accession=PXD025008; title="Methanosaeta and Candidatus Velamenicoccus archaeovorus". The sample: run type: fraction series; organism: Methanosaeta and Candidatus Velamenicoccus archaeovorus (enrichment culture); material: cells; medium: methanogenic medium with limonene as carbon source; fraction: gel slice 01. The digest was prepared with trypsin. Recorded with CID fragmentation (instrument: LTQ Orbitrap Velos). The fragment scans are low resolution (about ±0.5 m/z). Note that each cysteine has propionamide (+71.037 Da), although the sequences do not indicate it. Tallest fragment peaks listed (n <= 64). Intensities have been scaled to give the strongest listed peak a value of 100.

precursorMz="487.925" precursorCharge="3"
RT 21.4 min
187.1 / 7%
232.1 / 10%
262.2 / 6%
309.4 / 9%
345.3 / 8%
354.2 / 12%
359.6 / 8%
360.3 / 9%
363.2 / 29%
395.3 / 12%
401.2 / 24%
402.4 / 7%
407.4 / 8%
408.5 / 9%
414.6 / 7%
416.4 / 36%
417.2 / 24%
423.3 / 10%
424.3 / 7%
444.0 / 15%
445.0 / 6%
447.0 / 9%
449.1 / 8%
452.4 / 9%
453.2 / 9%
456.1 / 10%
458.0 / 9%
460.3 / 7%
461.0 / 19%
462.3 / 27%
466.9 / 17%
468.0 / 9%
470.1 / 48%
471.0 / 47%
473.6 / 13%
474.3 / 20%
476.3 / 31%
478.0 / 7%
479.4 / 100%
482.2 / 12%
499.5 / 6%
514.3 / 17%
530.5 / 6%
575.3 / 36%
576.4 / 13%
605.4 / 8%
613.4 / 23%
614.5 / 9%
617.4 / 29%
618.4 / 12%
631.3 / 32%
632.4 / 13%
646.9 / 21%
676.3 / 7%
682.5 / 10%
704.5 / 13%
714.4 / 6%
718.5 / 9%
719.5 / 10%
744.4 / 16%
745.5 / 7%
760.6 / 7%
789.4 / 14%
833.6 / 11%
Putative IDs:
1. RETEDLTSLNKR: 0.95
Modified residues: none
Formula: C59H104N20O23
Monoisotopic mass: 1460.7583 Da
Matched intensity: 24%
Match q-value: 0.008
Neutral mass: 1460.753 Da
Order taken from the database: R1-D5, L9-R12
Matched peaks: 309.4 = y5^2 | 416.4 = y7^2 | 423.3 = b7^2 | 466.9 = b8^2 | 482.2 = prec-H2O^3 | 530.5 = y4 | 613.4 = b5-H2O | 614.5 = b5-H2O iso1 | 617.4 = y5 | 618.4 = y5 iso1 | 631.3 = b5 | 632.4 = b5 iso1 | 718.5 = y6 | 744.4 = b6 | 745.5 = b6 iso1